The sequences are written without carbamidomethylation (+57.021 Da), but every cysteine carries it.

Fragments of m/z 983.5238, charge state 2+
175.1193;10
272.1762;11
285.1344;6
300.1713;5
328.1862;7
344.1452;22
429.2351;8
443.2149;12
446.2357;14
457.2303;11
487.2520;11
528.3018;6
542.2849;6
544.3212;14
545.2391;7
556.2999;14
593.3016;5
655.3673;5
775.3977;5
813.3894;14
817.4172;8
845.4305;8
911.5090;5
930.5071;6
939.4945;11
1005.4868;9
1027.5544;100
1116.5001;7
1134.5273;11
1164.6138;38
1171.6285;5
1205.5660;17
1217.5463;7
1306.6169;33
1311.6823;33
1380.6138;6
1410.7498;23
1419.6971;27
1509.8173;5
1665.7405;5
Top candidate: LDDLVVFHPLGTDQLQR (confidence 0.99)
PTMs: none | Monoisotopic mass: 1965.0320 Da | Mass error: +0.5 ppm | Intensity explained: 61% | Backbone bonds with an ion: 10 of 16 | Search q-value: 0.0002 | Source protein: Chaperone protein ClpB (clpB, A0ABY3Z426) | Order taken from the database: L1-D3, G11-D13, Q14-Q16
Identified fragments:
175.1193;10 <y1>
272.1762;11 <?>
285.1344;6 <int. FH>
300.1713;5 <?>
328.1862;7 <int. DLV>
344.1452;22 <b3>
429.2351;8 <a4>
443.2149;12 <int. DDLV>
446.2357;14 <?>
457.2303;11 <b4>
487.2520;11 <?>
528.3018;6 <a5>
542.2849;6 <?>
544.3212;14 <y4>
545.2391;7 <?>
556.2999;14 <b5>
593.3016;5 <?>
655.3673;5 <b6>
775.3977;5 <?>
813.3894;14 <?>
817.4172;8 <y7>
845.4305;8 <?>
911.5090;5 <?>
930.5071;6 <y8>
939.4945;11 <b8>
1005.4868;9 <?>
1027.5544;100 <y9>
1116.5001;7 <?>
1134.5273;11 <?>
1164.6138;38 <y10>
1171.6285;5 <?>
1205.5660;17 <?>
1217.5463;7 <?>
1306.6169;33 <?>
1311.6823;33 <y11>
1380.6138;6 <?>
1410.7498;23 <y12>
1419.6971;27 <?>
1509.8173;5 <y13>
1665.7405;5 <?>

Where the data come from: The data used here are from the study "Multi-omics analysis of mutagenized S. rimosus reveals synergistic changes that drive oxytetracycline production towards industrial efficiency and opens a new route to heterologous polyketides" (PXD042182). Sample: Streptomyces rimosus subsp. rimosus. Recorded for this sample: material: cells. The peptides result from digestion with trypsin. For these measurements the instrument was Q Exactive HF. These are deconvoluted peaks, so an ion of higher charge, the precursor included, can appear at its 1+ m/z.